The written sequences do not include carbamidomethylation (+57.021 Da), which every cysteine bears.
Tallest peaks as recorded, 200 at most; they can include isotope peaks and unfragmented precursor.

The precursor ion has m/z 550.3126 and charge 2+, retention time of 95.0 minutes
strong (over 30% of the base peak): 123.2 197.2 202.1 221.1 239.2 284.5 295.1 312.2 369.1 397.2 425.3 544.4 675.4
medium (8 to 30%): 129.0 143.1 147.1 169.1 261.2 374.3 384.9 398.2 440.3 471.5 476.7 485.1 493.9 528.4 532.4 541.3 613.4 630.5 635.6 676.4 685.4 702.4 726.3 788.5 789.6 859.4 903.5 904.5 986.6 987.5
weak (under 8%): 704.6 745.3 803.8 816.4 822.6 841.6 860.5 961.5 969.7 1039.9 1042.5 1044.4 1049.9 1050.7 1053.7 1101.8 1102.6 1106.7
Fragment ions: none
Call: none found

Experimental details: Species sampled: Arabidopsis thaliana. Recorded for this sample: material: seedlings; time: 10 days old. The digesting enzyme was trypsin. Mass spectrometer: Orbitrap Fusion. Fragment masses are of low resolution, good to about 0.5 m/z.